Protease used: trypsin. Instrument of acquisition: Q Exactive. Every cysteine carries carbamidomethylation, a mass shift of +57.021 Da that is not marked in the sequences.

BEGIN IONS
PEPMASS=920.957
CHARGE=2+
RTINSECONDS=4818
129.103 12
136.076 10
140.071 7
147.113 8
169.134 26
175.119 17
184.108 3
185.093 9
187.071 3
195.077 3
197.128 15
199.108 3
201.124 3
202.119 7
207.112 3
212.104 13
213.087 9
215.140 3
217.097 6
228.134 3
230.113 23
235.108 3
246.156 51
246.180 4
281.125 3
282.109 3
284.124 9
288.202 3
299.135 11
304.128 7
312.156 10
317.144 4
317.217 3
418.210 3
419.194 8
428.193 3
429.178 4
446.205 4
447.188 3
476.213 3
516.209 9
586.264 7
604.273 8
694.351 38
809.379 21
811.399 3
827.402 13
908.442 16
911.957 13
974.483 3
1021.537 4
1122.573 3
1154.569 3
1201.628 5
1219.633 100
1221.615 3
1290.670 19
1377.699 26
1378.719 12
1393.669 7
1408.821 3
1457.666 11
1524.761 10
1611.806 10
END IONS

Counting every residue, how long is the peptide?
Number of residues: 17.

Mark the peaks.
1219.633: y11; 246.156: y2; 694.351: y6; 1377.699: y13; 230.113: b2; 809.379: y7; 1290.670: y12; 175.119: y1; 908.442: y8; 197.128: internal-TL-H2O; 911.957: p-H2O++; 212.104: b2-H2O; 299.135: b3-H2O; 136.076: immonium Y; 1611.806: y15; 1524.761: y14; 213.087: b2-NH3; 604.273: b6-H2O; 202.119: a2; 217.097: internal-SF-H2O; 1201.628: y11-H2O; 317.144: b3; 446.205: b4-H2O; 1021.537: y9; 447.188: b4-NH3; 235.108: internal-SF; 199.108: internal-PT; 1122.573: y10; 215.140: internal-TL; 207.112: internal-SF-CO; 187.071: internal-DA

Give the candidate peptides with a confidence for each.
* QTSFSAPTLVDGYLDAR (99%)

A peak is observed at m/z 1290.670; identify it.
m/z 1290.670 is due to y12, that is, the last 12 residues (APTLVDGYLDAR), charge 1+.

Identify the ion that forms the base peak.
The peak at m/z 1219.633 is assigned to y11, which represents the last 11 residues (PTLVDGYLDAR), charge 1+.

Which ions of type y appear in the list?
y1, y2, y6, y7, y8, y9, y10, y11, y12, y13, y14 and y15.